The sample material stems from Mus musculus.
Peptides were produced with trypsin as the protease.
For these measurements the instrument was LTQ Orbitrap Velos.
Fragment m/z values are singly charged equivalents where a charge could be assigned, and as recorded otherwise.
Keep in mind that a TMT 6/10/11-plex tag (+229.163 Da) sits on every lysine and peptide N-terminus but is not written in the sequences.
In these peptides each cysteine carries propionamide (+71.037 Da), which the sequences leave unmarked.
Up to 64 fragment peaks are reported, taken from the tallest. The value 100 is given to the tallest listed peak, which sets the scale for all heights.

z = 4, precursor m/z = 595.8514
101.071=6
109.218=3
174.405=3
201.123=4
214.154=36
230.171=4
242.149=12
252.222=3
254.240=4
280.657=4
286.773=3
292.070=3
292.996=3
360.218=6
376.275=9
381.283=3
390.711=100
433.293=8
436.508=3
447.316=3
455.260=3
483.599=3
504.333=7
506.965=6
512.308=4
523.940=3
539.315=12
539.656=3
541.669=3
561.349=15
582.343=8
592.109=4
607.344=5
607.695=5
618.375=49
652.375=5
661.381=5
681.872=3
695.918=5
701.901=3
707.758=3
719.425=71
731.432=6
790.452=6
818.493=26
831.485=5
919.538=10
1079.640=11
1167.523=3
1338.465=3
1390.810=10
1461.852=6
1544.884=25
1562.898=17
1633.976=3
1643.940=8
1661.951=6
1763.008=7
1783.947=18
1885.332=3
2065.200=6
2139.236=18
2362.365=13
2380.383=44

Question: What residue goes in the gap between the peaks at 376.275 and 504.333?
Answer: Measured gap 128.058 versus residue mass 128.059: a match to glutamine (Q).

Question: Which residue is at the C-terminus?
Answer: It is lysine (K).

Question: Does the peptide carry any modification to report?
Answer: None to report.

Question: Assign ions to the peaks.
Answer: 376.275 = y1 +K, 504.333 = y2 +Q, 561.349 = y3 +G, 618.375 = y4 +G, 719.425 = y5 +T, 360.218 = y5++, 818.493 = y6 +V, 919.538 = y7 +T, 539.315 = y9++ +SA, 1390.810 = b9, 695.918 = b9++, 1461.852 = b10 +A, 731.432 = b10++, 1562.898 = b11 +T, 1661.951 = b12 +V, 831.485 = b12++, 1763.008 = b13 +T, 1544.884 = b11-H2O, 1643.940 = b12-H2O, 1633.976 = a12, 2380.383 = prec, 201.123 = int. LS, 101.071 = imm(Q), 230.171 = intact tag

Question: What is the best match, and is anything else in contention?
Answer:
- TTICGKGLSATVTGGQK (99%)